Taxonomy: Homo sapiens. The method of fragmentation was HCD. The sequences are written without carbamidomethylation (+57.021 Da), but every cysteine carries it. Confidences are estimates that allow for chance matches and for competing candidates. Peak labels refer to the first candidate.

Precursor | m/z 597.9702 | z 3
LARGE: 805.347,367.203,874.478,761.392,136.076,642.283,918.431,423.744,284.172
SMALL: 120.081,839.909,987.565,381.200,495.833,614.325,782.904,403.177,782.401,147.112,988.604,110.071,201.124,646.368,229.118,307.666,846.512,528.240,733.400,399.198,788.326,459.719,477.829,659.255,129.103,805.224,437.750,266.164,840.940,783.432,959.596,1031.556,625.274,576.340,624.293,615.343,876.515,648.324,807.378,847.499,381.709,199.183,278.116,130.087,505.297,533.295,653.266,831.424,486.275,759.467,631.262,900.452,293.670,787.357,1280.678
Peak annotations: 805.347 is y(6)+, 874.478 is b(7)+, 761.392 is b(6)+, 136.076 is Imm-Y, 642.283 is y(5)+, 918.431 is y(7)+, 284.172 is y(2)+, 120.081 is Imm-F, 839.909 is y(13)++, 987.565 is b(8)+, 381.200 is b(6)++, 614.325 is b(5)+, 782.904 is y(12)++ M+1, 403.177 is y(6)++, 782.401 is y(12)++, 147.112 is y(1)+, 110.071 is Imm-H, 201.124 is a(2)+, 229.118 is b(2)+, 307.666 is b(5)++, 528.240 is y(4)+, 733.400 is a(6)+, 399.198 is y(3)+, 788.326 is y(6)-NH3+, 459.719 is y(7)++, 129.103 is y(1)-H2O+, 278.116 is YN internal, 130.087 is y(1)-NH3+
First choice: LDTRQFLIYNEDHK (99%)
Elemental formula: C80H122N22O25
Error: -3.6 ppm
Intensity explained: 68%
Protein match: Macrophage mannose receptor 1 (MRC1, P22897)
Residues: 20-33
Taxon: Homo sapiens
Observed mass: 1790.889 Da
Order taken from the database: T3-Q5